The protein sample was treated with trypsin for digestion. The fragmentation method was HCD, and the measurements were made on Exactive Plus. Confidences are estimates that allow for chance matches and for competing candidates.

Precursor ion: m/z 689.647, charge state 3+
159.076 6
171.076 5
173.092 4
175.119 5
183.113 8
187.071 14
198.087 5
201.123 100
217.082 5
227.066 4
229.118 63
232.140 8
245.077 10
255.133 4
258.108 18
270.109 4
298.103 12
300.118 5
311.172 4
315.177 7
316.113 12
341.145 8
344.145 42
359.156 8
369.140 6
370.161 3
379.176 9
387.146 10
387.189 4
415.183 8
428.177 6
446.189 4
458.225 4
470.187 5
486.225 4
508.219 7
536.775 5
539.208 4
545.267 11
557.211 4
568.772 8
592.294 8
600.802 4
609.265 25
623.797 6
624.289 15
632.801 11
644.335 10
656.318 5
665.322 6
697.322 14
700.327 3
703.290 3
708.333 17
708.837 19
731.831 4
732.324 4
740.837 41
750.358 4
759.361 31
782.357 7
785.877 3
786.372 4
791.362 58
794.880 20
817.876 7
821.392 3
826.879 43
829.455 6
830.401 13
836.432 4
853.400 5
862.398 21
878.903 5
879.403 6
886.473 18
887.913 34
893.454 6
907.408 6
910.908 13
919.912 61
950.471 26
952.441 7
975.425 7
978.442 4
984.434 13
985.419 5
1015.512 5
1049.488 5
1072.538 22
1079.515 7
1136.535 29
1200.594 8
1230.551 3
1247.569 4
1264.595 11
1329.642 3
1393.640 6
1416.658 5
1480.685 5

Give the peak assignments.
159.076 internal-DA-CO, 173.092 internal-AT, 175.119 y1, 187.071 internal-DA, 201.123 a2, 217.082 internal-SE, 227.066 internal-ED-H2O, 229.118 b2, 232.140 y2, 245.077 internal-ED, 258.108 internal-EQ, 298.103 internal-EDA-H2O, 315.177 y3-CH4SO, 316.113 internal-EDA, 344.145 b3, 359.156 internal-DAAT, 379.176 y3, 387.189 a4, 415.183 b4, 446.189 internal-TSEQ, 508.219 y4, 536.775 y11-CH4SO 2+, 545.267 y5-CH4SO, 568.772 y11 2+, 600.802 y12-CH4SO 2+, 609.265 y5, 623.797 y12-H2O 2+, 624.289 y12-NH3 2+, 632.801 y12 2+, 644.335 y6-CH4SO, 665.322 y13-CH4SO 2+, 697.322 y13 2+, 708.333 y6, 708.837 y14-CH4SO 2+, 731.831 y14-H2O 2+, 732.324 y14-NH3 2+, 740.837 y14 2+, 759.361 y15-CH4SO 2+, 782.357 y15-H2O 2+, 791.362 y15 2+, 794.880 y16-CH4SO 2+, 817.876 y16-H2O 2+, 826.879 y16 2+, 829.455 y8-CH4SO, 830.401 y17-CH4SO 2+, 836.432 y7, 853.400 y17-H2O 2+, 862.398 y17 2+, 886.473 y9-CH4SO, 887.913 y18-CH4SO 2+, 893.454 y8, 910.908 y18-H2O 2+, 919.912 y18 2+, 950.471 y9, 952.441 y19-CH4SO 2+, 975.425 y19-H2O 2+, 984.434 y19 2+, 1015.512 y10-CH4SO, 1072.538 y11-CH4SO, 1079.515 y10, 1136.535 y11, 1200.594 y12-CH4SO, 1247.569 y12-NH3, 1264.595 y12, 1329.642 y13-CH4SO, 1393.640 y13

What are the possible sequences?
VEDAATSEQGEGGKVTEM[Oxidation]GR [high, 99%]

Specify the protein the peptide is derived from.
CRISPR-associated protein, Csd2 family (Moth_0495, Q2RL64), residues 163 to 182.

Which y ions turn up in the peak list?
y1, y2, y3, y4, y5, y6, y7, y8, y9, y10, y11, y12, y13, y14, y15, y16, y17, y18 and y19.